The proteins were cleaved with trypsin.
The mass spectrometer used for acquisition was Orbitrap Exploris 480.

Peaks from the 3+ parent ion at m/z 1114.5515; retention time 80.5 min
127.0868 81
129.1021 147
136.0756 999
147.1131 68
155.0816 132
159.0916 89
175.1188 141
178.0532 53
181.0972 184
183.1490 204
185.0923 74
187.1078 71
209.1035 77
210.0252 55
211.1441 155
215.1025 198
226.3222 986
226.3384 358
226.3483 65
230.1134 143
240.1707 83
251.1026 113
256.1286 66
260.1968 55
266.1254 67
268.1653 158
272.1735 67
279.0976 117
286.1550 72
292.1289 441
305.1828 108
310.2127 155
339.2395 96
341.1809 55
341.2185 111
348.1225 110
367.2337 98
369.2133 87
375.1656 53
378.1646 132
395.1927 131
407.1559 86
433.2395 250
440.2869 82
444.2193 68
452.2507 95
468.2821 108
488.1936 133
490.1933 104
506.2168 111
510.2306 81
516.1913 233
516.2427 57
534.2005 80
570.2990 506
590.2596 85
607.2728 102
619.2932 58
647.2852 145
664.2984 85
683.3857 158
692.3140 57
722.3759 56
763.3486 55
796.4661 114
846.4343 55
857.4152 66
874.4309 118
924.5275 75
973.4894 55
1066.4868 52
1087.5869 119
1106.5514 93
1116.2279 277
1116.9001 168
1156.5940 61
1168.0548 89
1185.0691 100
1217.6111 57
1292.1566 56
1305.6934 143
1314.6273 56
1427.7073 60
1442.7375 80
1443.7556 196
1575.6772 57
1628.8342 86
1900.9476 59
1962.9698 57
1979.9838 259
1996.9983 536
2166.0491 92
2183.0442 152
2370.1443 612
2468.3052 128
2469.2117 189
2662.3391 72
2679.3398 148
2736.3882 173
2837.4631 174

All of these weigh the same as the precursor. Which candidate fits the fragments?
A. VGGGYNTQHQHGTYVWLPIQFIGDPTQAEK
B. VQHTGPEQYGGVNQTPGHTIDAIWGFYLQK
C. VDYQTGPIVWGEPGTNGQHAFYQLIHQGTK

Final answer: C, VDYQTGPIVWGEPGTNGQHAFYQLIHQGTK.

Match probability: 99%
What each peak is:
m/z 147.1131: y1 +K
m/z 305.1828: y3 +GT
m/z 433.2395: y4 +Q
m/z 570.2990: y5 +H
m/z 683.3857: y6 +I
m/z 796.4661: y7 +L
m/z 924.5275: y8 +Q
m/z 1087.5869: y9 +Y
m/z 1305.6934: y11 +AF
m/z 1442.7375: y12 +H
m/z 1996.9983: y18
m/z 2183.0442: y20 +GE
m/z 1185.0691: y21²⁺ +W
m/z 215.1025: b2 +VD
m/z 378.1646: b3 +Y
m/z 506.2168: b4 +Q
m/z 607.2728: b5 +T
m/z 664.2984: b6 +G
m/z 874.4309: b8 +PI
m/z 973.4894: b9 +V
m/z 129.1021: y1-H2O
m/z 1217.6111: y10-NH3
m/z 1979.9838: y18-NH3
m/z 2166.0491: y20-NH3
m/z 857.4152: b8-NH3
m/z 187.1078: a2
m/z 846.4343: a8
m/z 256.1286: internal TGP
m/z 268.1653: internal GPI
m/z 310.2127: internal PIV
m/z 367.2337: internal GPIV
m/z 369.2133: internal TGPI
m/z 407.1559: internal DYQ
m/z 510.2306: internal AFYQ
m/z 136.0756: Imm-Y
m/z 159.0916: Imm-W